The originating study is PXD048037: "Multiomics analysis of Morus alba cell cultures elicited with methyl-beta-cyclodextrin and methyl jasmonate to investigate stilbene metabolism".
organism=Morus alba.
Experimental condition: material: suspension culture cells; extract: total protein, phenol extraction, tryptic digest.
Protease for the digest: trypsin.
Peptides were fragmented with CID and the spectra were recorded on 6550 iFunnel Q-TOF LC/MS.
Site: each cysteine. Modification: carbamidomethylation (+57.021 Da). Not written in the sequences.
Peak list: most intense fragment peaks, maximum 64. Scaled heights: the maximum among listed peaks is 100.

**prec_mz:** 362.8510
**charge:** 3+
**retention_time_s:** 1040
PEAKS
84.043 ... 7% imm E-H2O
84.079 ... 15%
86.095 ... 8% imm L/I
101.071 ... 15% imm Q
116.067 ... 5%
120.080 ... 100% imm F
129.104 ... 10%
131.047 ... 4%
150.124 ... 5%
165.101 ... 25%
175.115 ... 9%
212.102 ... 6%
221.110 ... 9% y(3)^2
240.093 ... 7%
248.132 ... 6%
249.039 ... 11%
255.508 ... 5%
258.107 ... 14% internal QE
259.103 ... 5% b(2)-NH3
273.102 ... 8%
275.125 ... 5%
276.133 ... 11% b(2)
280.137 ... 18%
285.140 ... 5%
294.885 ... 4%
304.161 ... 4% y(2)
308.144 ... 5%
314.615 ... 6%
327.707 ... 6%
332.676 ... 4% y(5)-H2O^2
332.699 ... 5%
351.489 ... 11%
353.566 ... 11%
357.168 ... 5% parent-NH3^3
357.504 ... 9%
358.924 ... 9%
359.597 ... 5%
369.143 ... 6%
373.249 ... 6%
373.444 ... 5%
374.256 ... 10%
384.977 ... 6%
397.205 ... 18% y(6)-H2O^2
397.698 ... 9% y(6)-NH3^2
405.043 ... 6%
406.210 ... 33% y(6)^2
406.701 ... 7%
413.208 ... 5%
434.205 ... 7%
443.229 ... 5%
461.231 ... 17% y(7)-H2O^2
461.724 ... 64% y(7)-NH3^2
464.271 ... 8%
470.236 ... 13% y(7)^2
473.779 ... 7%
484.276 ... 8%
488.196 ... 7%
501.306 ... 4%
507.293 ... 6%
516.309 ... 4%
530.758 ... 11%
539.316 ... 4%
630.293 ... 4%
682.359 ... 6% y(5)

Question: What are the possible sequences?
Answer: FQEQLHER (prob. 0.95)

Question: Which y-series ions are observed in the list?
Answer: y2, y3, y5, y6 and y7.